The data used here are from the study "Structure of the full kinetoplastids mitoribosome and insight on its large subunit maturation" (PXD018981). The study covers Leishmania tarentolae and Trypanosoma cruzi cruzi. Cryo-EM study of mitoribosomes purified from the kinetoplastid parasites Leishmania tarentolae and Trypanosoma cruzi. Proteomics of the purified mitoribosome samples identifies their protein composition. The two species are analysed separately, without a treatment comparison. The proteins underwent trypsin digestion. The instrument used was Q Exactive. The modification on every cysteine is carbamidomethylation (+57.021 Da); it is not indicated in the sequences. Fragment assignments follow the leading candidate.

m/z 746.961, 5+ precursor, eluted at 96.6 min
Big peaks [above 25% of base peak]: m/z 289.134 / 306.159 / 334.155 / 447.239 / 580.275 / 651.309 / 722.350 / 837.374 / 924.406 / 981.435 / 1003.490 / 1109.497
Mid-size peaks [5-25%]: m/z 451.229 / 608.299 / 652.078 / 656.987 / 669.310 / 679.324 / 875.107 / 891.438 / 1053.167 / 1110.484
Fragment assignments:
981.435 → y9
334.155 → b2
651.309 → y5
306.159 → a2
722.350 → y6
837.374 → y7
580.275 → y4
924.406 → y8
447.239 → b3
1109.497 → y10
1003.490 → b8
451.229 → y3
Plausible peptides:
#1 WFIQPGHHPNPTGLTNVHKGSSTQQGSDAAEFER | 90%
Chemical formula: C163H240N50O52
Calculated monoisotopic mass: 3729.7673 Da
Explained intensity: 76%
Cleavages seen: 11 of 33
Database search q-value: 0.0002
Observed mass: 3729.769 Da